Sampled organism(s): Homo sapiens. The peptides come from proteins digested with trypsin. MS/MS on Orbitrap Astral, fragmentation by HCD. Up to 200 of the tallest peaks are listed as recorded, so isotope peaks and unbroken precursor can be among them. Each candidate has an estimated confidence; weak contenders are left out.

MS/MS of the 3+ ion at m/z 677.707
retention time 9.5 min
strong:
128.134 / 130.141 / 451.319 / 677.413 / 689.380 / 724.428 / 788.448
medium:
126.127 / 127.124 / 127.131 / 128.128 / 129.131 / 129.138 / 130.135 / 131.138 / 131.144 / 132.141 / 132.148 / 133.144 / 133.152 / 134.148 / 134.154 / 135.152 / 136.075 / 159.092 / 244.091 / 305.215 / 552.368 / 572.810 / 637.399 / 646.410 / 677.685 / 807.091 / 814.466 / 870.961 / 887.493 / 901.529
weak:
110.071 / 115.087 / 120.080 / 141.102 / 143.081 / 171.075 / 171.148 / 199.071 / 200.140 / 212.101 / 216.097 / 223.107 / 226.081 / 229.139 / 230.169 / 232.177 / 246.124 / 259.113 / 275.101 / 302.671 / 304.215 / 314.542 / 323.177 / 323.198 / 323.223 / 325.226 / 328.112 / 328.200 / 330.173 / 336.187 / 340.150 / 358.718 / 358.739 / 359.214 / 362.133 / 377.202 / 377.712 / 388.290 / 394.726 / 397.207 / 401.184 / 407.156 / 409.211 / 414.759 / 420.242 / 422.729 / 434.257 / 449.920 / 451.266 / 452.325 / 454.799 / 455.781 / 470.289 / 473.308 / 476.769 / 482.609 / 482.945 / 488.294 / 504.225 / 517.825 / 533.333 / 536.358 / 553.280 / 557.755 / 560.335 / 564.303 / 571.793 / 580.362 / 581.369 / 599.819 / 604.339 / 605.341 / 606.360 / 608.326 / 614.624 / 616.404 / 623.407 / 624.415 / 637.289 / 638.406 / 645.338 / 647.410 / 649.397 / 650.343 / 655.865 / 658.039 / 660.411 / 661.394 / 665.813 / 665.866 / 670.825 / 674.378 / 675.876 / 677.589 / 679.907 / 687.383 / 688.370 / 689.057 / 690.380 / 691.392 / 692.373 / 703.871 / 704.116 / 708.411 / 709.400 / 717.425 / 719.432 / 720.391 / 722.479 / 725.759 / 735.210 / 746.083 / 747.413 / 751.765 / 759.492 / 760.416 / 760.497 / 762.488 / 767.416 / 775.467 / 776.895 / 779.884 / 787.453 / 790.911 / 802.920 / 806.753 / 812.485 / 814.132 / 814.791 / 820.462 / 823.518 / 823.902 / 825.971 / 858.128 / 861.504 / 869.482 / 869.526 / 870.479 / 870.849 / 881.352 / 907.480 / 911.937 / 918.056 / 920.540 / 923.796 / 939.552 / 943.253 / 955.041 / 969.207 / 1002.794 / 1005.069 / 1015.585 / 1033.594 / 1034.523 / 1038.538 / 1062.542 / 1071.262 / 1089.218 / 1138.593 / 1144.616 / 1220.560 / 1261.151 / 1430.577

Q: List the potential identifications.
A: {"[TMTpro]-PASEVINEYSWK[TMTpro]": "near certain, 99%"}

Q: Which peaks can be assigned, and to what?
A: reporter 126.127; reporter 127.124; reporter 127.131; reporter 128.128; reporter 128.134; reporter 129.131; reporter 129.138; reporter 130.135; reporter 130.141; reporter 131.138; reporter 131.144; reporter 132.141; reporter 132.148; reporter 133.144; reporter 133.152; reporter 134.148; reporter 134.154; reporter 135.152; immonium Y 136.075; immonium W 159.092; whole tag 305.215; int NEY 407.156; y1 451.319; y1 isotope 452.325; b2 473.308; b3 560.335; y2 637.399; y2 isotope 638.406; b4 689.380; b4 isotope 690.380; y3 724.428; b5 788.448; y4-H2O 869.482; y4-H2O isotope 870.479; y4 887.493; b6 901.529; b7 1015.585; b8 1144.616